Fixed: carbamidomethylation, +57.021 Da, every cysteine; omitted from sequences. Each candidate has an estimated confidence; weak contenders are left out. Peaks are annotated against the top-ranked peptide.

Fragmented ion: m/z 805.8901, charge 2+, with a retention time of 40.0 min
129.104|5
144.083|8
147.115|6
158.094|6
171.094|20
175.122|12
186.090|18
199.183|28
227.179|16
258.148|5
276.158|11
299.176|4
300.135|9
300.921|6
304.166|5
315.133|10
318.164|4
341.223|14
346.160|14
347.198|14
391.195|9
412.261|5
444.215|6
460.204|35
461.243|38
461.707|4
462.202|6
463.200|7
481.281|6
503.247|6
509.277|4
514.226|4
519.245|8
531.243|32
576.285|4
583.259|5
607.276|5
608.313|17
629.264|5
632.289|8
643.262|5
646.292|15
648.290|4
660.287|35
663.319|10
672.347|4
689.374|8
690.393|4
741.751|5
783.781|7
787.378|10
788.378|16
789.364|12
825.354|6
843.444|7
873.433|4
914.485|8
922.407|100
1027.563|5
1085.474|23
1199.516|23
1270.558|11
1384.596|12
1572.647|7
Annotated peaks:
- y1+ +R, 175.12
- y2+ +E, 304.17
- y3+ +S, 391.20
- y5+ +SE, 607.28
- y7+ +SM, 825.35
- y8+ +P, 922.41
- y8++, 461.71
- y9+ +Y, 1085.47
- y10+ +N, 1199.52
- y11+ +A, 1270.56
- y12+ +N, 1384.60
- b2+ +LI, 227.18
- b3+ +N, 341.22
- b4+ +A, 412.26
- b6+ +NY, 689.37
- y1-NH3+, 158.09
- b5-NH3+, 509.28
- b6-NH3+, 672.35
- a2+, 199.18
- int(INA), 299.18
- int(NAN), 300.14
- int(NYPS), 462.20
- int(NANY), 463.20
What it could be:
1. LINANYPSMSESER (prob. 99%)
Formula: C67H107N19O25S
Precursor mass error: +15.5 ppm
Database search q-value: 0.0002
Residues the ladder does not order: S8-M9, S10-E11

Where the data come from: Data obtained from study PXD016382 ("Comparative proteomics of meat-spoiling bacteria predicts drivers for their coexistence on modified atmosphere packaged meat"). The sample: material: bacterial cells; medium: meat simulation medium; time: exponential growth phase. Peptides were generated by digestion with trypsin. Fragmentation was carried out by HCD, with Q Exactive HF-X as the instrument.